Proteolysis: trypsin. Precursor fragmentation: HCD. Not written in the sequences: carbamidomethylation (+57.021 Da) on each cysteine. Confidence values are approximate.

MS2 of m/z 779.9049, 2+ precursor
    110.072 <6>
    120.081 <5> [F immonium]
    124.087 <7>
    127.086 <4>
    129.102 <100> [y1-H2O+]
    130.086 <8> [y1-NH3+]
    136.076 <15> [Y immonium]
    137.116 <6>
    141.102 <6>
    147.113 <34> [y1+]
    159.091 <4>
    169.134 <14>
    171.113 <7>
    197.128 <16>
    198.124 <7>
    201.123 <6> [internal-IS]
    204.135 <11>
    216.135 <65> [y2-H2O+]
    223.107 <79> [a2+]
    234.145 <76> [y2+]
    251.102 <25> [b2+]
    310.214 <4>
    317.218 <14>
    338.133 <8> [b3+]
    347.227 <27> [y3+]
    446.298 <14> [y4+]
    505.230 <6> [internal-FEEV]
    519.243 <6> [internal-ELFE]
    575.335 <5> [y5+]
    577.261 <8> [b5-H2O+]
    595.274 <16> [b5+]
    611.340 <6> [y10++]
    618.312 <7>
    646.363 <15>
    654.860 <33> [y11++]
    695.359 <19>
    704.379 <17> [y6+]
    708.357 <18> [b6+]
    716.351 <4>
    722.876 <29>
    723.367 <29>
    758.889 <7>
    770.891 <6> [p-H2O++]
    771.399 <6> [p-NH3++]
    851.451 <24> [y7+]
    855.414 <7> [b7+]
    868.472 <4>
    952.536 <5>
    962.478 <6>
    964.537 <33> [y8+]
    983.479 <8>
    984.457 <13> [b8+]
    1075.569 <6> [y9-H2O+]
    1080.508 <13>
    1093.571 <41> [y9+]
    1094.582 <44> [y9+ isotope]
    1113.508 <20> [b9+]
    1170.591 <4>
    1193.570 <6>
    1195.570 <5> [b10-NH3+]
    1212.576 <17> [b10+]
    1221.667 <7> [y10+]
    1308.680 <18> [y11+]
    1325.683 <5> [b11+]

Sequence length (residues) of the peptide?
The peptide has 13 residues.

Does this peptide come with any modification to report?
No, there is none to report.

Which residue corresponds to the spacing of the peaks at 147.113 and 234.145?
The gap is 87.032, which matches serine (S), residue mass 87.032.

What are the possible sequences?
SYSKELFEEVISK (0.99)

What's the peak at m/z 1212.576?
m/z 1212.576 is identified as b10+, representing the first 10 residues (SYSKELFEEV), charge 1+.

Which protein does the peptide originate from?
Ubiquitin conjugation factor E4 B (UBE4B, O95155), residues 1177 to 1189.